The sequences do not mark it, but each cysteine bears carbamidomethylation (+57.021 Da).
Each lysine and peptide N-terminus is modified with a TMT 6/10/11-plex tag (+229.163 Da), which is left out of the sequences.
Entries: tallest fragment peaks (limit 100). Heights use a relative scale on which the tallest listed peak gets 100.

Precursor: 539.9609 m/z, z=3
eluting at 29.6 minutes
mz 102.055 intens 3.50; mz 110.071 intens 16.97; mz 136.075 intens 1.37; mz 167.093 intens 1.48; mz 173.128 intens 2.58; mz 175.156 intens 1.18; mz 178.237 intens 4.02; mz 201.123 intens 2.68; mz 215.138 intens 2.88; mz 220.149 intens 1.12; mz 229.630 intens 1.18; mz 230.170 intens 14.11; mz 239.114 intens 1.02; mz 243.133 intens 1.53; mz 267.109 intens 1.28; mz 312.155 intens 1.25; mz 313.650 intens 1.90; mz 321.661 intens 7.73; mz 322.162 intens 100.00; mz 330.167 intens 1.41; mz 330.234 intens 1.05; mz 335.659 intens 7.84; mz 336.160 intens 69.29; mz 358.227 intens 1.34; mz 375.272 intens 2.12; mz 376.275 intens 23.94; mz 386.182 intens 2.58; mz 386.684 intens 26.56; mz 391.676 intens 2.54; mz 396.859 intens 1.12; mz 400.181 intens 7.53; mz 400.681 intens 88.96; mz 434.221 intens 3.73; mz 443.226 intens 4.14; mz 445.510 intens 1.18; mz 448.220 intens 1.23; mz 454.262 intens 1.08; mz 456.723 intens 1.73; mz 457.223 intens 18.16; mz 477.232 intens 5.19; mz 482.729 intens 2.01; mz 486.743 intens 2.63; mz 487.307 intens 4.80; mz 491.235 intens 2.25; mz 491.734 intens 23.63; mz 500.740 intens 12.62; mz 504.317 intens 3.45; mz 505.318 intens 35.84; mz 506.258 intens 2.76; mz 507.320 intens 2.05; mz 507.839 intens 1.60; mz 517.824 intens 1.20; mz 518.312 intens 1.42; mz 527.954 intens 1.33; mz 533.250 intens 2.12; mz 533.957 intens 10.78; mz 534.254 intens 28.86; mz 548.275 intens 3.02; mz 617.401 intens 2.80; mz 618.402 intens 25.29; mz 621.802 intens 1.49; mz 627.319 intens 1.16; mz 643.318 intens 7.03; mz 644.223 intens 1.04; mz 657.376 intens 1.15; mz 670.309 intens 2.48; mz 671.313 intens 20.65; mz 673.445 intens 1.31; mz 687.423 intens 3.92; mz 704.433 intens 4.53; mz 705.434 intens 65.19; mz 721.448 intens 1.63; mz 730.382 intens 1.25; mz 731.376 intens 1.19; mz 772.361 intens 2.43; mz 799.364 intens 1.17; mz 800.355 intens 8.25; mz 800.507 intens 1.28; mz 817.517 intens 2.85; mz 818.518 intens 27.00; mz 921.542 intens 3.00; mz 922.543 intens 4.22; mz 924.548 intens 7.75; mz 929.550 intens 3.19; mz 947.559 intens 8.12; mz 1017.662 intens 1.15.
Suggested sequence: SCGHELSLEK
Probability correct: 99%
Competing matches: none
Modifications: only the fixed ones
Monoisotopic mass: 1616.8598 Da
Intensity explained: 70%
Source protein: Acyl-coenzyme A oxidase (ACOX3, A0ABI7Z2U2)
Protein positions: 64-73
Protein's organism: Felis catus
Fragment assignments: 102.055 imm(E) | 110.071 imm(H) | 173.128 internal LS-CO | 201.123 internal LS | 215.138 internal EL-CO | 230.170 whole tag | 239.114 internal HE-CO | 243.133 internal EL | 267.109 internal HE | 312.155 internal ELS-H2O | 330.167 internal ELS | 336.160 b4^2 | 376.275 y1 | 391.676 b5-H2O^2 | 400.681 b5^2 | 448.220 b6-H2O^2 | 457.223 b6^2 | 477.232 b2 | 487.307 y2-H2O | 491.734 b7-H2O^2 | 500.740 b7^2 | 505.318 y2 | 506.258 a3 | 533.957 precursor-H2O^3 | 534.254 b3 | 548.275 b8-H2O^2 | 618.402 y3 | 621.802 b9^2 | 643.318 a4 | 671.313 b4 | 687.423 y4-H2O | 705.434 y4 | 772.361 a5 | 800.355 b5 | 800.507 y5-H2O | 818.518 y5 | 929.550 y6-H2O | 947.559 y6

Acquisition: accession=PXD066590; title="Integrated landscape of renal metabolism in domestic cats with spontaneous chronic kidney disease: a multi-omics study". Origin (species): Felis catus. Sample details: material: kidney medulla. Digested with trypsin. Instrument: Orbitrap Fusion Lumos.